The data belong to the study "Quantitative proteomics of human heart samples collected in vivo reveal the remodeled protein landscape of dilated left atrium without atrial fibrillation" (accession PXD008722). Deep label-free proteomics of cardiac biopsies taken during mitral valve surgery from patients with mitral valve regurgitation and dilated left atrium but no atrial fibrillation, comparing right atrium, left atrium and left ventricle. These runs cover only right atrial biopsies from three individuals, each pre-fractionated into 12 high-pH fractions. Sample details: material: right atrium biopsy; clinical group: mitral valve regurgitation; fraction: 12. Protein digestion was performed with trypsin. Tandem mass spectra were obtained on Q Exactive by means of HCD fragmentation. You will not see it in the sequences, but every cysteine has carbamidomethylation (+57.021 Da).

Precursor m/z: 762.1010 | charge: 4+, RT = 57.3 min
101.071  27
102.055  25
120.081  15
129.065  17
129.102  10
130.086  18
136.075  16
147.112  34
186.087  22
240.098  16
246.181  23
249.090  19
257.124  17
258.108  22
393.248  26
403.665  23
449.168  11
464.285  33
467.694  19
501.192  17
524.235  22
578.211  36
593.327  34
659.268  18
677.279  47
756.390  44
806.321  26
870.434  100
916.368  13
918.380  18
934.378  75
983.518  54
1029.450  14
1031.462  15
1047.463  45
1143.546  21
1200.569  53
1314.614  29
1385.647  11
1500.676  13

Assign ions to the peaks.
- 147.112: y1 +K
- 246.181: y2 +V
- 393.248: y3 +F
- 464.285: y4 +A
- 593.327: y5 +E
- 756.390: y6 +Y
- 870.434: y7 +N
- 983.518: y8 +I
- 1143.546: y9 +C
- 1200.569: y10 +G
- 1314.614: y11 +N
- 1385.647: y12 +A
- 1500.676: y13 +D
- 249.090: b2 +M(ox)T
- 449.168: b4 +EA
- 578.211: b5 +E
- 677.279: b6 +V
- 806.321: b7 +E
- 934.378: b8 +Q
- 1047.463: b9 +L
- 129.102: y1-H2O
- 130.086: y1-NH3
- 659.268: b6-H2O
- 916.368: b8-H2O
- 1029.450: b9-H2O
- 129.065: internal AG
- 186.087: internal GQ
- 240.098: internal EQ-H2O
- 257.124: internal AGQ
- 258.108: internal EQ
- 101.071: Q immonium
- 102.055: E immonium
- 120.081: F immonium
- 136.075: Y immonium

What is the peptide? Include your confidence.
M(ox)TEAEVEQLLAGQEDANGCINYEAFVK, probability 99%

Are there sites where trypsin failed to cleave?
None present.

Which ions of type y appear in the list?
y1, y2, y3, y4, y5, y6, y7, y8, y9, y10, y11, y12 and y13.

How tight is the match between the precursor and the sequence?
Against the calculated m/z of 762.1009, the error is +0.2 ppm.

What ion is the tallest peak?
The identity of the m/z 870.434 peak is y7: the last 7 residues (NYEAFVK), charge 1+.